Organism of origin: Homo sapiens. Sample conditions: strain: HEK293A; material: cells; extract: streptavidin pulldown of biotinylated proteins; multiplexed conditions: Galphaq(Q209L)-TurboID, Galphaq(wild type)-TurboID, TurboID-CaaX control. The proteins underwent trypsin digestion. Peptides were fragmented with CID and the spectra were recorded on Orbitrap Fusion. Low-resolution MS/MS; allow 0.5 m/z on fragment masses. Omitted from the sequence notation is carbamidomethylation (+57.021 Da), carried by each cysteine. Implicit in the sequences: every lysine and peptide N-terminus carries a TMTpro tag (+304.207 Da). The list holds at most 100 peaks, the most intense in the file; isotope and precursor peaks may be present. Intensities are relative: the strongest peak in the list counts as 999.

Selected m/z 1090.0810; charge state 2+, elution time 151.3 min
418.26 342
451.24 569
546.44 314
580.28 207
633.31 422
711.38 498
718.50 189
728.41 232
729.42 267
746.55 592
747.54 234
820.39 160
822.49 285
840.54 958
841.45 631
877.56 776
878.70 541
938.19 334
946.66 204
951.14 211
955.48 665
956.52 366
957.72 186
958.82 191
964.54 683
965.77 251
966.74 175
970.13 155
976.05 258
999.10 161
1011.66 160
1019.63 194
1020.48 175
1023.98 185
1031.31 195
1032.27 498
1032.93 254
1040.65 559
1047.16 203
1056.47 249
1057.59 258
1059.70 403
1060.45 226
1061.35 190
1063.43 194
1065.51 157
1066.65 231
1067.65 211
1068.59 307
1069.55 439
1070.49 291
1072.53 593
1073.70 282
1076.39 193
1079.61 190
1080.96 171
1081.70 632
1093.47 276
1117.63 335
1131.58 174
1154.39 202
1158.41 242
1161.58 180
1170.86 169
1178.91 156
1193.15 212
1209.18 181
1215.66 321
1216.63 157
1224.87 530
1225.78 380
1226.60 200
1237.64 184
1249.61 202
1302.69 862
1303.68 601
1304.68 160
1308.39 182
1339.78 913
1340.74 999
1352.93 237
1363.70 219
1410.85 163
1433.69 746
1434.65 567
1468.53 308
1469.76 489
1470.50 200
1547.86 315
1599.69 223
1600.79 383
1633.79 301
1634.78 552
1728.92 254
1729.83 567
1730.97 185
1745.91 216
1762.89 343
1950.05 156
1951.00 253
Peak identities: 451.24 -> y1 +K | 580.28 -> y2 +E | 711.38 -> y3 +M | 840.54 -> y4 +E | 955.48 -> y5 +D | 1068.59 -> y6 +L | 1215.66 -> y7 +F | 1302.69 -> y8 +S | 1433.69 -> y9 +M | 1633.79 -> y11 +SI | 418.26 -> b1 +L | 546.44 -> b2 +Q | 633.31 -> b3 +S | 746.55 -> b4 +I | 877.56 -> b5 +M | 964.54 -> b6 +S | 1339.78 -> b9 +FLD | 1599.69 -> b11 +EM | 1728.92 -> b12 +E | 822.49 -> y4-18 | 728.41 -> b4-18 | 729.42 -> b4-17 | 718.50 -> a4 | 1080.96 -> prec-18(2+) | 747.54 -> b4+i | 841.45 -> y4+i | 878.70 -> b5+i | 956.52 -> y5+i | 1216.63 -> y7+i | 1303.68 -> y8+i | 1434.65 -> y9+i
Matches:
  LQSIMSFLDEMEK: 0.99
Mods: only the fixed ones
Formula: C84[13C]14H161N17[15N]4O29S2
Error: -4.0 ppm
Intensity explained: 43%
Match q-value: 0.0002
Measured neutral mass: 2178.147 Da